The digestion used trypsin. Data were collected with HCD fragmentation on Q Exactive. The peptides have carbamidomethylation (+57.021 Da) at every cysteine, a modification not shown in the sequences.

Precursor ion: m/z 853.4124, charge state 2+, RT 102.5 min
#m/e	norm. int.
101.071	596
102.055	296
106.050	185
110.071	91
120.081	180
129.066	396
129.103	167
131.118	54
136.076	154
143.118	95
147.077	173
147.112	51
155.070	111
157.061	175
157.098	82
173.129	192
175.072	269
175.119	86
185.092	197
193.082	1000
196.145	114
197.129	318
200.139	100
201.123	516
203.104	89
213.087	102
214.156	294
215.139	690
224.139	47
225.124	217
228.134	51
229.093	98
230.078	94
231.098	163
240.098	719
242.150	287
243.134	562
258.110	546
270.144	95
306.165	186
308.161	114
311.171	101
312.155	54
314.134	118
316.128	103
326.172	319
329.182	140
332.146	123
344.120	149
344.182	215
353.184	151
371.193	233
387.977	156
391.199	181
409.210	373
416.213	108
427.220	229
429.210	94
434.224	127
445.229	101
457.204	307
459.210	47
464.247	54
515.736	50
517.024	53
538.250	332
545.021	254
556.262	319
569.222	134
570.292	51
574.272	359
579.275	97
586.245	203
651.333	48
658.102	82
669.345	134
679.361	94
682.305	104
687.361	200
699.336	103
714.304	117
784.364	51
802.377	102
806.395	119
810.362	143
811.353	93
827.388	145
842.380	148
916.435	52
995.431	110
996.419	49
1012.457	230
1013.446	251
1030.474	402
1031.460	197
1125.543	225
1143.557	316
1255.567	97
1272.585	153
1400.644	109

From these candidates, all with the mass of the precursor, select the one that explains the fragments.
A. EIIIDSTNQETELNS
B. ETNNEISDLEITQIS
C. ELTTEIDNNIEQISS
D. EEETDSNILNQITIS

C - ELTTEIDNNIEQISS. Count of matched b and y ions: 3 for A, 2 for B, 15 for C and 2 for D.

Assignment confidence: very high
Ion assignments: 106.05 is y1, 193.08 is y2, 306.17 is y3, 434.22 is y4, 243.13 is b2, 344.18 is b3, 445.23 is b4, 574.27 is b5, 687.36 is b6, 802.38 is b7, 916.44 is b8, 1030.47 is b9, 1143.56 is b10, 1272.59 is b11, 1400.64 is b12, 175.07 is y2-H2O, 416.21 is y4-H2O, 225.12 is b2-H2O, 326.17 is b3-H2O, 427.22 is b4-H2O, 556.26 is b5-H2O, 669.35 is b6-H2O, 784.36 is b7-H2O, 1012.46 is b9-H2O, 1013.45 is b9-NH3, 1125.54 is b10-H2O, 1255.57 is b11-NH3, 102.06 is a1, 215.14 is a2, 311.17 is internal QIS-H2O, 314.13 is internal TTE-H2O, 329.18 is internal QIS, 332.15 is internal TTE, 344.12 is internal DNN, 353.18 is internal IEQ-H2O, 371.19 is internal IEQ, 457.20 is internal IDNN, 459.21 is internal TEID, 101.07 is imm. Q